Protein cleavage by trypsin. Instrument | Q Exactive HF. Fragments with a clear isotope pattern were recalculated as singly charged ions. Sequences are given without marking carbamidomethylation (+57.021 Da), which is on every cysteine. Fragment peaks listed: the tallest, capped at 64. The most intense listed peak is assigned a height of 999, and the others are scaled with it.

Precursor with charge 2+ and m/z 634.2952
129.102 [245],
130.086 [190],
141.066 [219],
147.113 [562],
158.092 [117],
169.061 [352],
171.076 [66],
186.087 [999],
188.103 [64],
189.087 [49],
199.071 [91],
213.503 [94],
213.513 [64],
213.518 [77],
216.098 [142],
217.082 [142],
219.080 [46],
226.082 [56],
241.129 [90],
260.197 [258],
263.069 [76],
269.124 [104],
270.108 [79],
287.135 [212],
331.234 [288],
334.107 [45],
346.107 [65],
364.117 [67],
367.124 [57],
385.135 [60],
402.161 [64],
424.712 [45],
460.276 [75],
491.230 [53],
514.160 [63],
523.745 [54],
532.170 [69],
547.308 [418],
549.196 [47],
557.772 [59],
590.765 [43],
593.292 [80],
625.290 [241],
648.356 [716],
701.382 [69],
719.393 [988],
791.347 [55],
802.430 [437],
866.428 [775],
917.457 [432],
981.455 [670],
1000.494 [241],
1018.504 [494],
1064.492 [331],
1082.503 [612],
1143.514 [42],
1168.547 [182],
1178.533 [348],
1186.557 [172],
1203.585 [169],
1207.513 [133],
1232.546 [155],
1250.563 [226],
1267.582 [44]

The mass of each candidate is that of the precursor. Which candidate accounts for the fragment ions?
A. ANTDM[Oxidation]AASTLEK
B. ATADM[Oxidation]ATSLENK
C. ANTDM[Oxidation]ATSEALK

Selected: C, ANTDM[Oxidation]ATSEALK. The number of matched b and y ions is 11 for A, 1 for B and 15 for C.

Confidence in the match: 99%
Interpreted peaks: [(147.113, "y1"), (260.197, "y2"), (331.234, "y3"), (460.276, "y4"), (547.308, "y5"), (648.356, "y6"), (719.393, "y7"), (866.428, "y8"), (981.455, "y9"), (491.230, "y9²⁺"), (1082.503, "y10"), (186.087, "b2"), (287.135, "b3"), (402.161, "b4"), (549.196, "b5"), (129.102, "y1-H2O"), (130.086, "y1-NH3"), (701.382, "y7-H2O"), (802.430, "y8-CH4SO"), (424.712, "y8-H2O²⁺"), (917.457, "y9-CH4SO"), (1018.504, "y10-CH4SO"), (1064.492, "y10-H2O"), (1178.533, "y11-H2O"), (169.061, "b2-NH3"), (269.124, "b3-H2O"), (270.108, "b3-NH3"), (385.135, "b4-NH3"), (532.170, "b5-NH3"), (158.092, "a2"), (625.290, "prec-H2O²⁺"), (1267.582, "prec"), (171.076, "int(TS-H2O)"), (188.103, "int(NT-CO)"), (189.087, "int(TS)"), (199.071, "int(TD-H2O)"), (216.098, "int(NT)"), (217.082, "int(TD)"), (219.080, "int(M[Oxidation]A)"), (263.069, "int(DM[Oxidation])"), (334.107, "int(DM[Oxidation]A)"), (346.107, "int(TDM[Oxidation]-H2O)"), (364.117, "int(TDM[Oxidation])")]